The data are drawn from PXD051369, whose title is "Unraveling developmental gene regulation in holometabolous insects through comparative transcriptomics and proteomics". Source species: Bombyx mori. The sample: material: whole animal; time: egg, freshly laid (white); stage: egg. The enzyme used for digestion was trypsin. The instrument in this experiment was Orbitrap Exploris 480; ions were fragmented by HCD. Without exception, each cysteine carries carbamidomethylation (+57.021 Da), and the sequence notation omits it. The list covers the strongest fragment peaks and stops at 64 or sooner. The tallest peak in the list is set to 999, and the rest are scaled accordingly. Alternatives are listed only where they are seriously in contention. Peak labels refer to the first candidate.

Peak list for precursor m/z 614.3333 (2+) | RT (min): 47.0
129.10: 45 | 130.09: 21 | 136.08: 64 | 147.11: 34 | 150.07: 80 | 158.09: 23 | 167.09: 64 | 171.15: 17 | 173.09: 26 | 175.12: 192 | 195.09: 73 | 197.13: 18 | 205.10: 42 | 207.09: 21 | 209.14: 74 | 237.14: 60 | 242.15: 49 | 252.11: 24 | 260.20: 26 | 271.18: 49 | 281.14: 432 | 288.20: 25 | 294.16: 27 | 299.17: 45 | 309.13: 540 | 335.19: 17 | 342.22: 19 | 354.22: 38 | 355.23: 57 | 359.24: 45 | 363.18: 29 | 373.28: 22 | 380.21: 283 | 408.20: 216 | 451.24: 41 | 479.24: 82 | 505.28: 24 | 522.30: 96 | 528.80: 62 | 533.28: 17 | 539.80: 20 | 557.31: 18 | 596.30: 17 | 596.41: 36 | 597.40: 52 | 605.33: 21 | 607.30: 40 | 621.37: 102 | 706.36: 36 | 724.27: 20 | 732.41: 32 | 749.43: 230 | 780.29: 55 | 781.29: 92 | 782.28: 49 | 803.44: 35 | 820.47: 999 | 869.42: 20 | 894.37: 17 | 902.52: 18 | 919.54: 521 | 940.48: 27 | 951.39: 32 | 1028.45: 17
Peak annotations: 175.12 -> y1 | 288.20 -> y2 | 359.24 -> y3 | 522.30 -> y4 | 621.37 -> y5 | 749.43 -> y6 | 820.47 -> y7 | 919.54 -> y8 | 528.80 -> y9^2 | 557.31 -> y10^2 | 309.13 -> b4 | 408.20 -> b5 | 479.24 -> b6 | 607.30 -> b7 | 706.36 -> b8 | 869.42 -> b9 | 158.09 -> y1-NH3 | 271.18 -> y2-NH3 | 342.22 -> y3-NH3 | 505.28 -> y4-NH3 | 732.41 -> y6-NH3 | 803.44 -> y7-NH3 | 902.52 -> y8-NH3 | 281.14 -> a4 | 380.21 -> a5 | 451.24 -> a6 | 605.33 -> precursor-H2O^2 | 167.09 -> internal GH-CO | 195.09 -> internal GH | 209.14 -> internal HV-CO | 237.14 -> internal HV | 252.11 -> internal GGH | 294.16 -> internal GHV | 299.17 -> internal VAQ | 136.08 -> imm(Y)
Candidate: GGGHVAQVYAIR (0.99)
Modifications: none; Elemental formula: C54H86N18O15; Calculated monoisotopic mass: 1226.6520 Da; Error: +0.0 ppm; Bonds covered: 10 of 11; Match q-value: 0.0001; Protein: Small ribosomal subunit protein uS9 (RpS16, Q5UAM6); Residues: 79-90; Precursor neutral mass: 1226.652 Da; Residues whose order the peaks leave open: none